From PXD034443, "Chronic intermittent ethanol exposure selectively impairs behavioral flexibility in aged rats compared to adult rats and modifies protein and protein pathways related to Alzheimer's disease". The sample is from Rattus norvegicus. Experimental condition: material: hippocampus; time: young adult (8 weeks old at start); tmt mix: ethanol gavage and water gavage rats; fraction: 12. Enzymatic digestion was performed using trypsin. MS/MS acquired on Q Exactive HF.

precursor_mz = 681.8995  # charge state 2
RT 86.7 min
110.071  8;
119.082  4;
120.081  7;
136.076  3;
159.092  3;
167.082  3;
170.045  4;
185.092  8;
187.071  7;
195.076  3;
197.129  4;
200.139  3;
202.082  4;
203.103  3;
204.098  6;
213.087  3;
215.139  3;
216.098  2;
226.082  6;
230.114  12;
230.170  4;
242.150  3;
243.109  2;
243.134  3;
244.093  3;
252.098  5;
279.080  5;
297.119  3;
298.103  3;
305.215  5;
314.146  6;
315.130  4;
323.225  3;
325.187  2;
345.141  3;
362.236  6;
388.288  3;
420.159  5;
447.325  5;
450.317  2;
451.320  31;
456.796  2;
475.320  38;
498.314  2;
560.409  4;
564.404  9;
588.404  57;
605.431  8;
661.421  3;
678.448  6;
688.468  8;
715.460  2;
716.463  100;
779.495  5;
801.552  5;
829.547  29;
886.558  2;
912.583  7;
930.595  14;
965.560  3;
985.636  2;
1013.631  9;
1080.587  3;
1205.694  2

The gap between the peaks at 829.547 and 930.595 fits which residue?
The observed gap, 101.048, agrees with the residue mass of threonine (T), 101.048.

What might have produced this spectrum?
[TMTpro]-GLLQLTTQNA (99%)

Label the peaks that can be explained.
TT-H2O internal at 185.092, y2-NH3 at 187.071, LT-H2O internal at 197.129, TT internal at 203.103, y2 at 204.098, LT internal at 215.139, TQ internal at 230.114, LQ internal at 242.150, QN internal at 243.109, whole tag at 305.215, y3-H2O at 314.146, y3-NH3 at 315.130, b1 at 362.236, a2 at 447.325, b2 at 475.320, a3 at 560.409, b3 at 588.404, a4 at 688.468, b4 at 716.463, a5 at 801.552, b5 at 829.547, b6-H2O at 912.583, b6 at 930.595, b7-H2O at 1013.631

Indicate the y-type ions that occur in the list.
y2.

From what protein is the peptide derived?
Activator of HSP90 ATPase homolog 2 (Ahsa2, A0A8I6ACS3), residues 359 to 368; number of other genes with the same peptide: 1.

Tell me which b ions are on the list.
b1, b2, b3, b4, b5 and b6.

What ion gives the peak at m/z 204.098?
The ion y2 accounts for m/z 204.098: the last 2 residues (NA), charge 1+.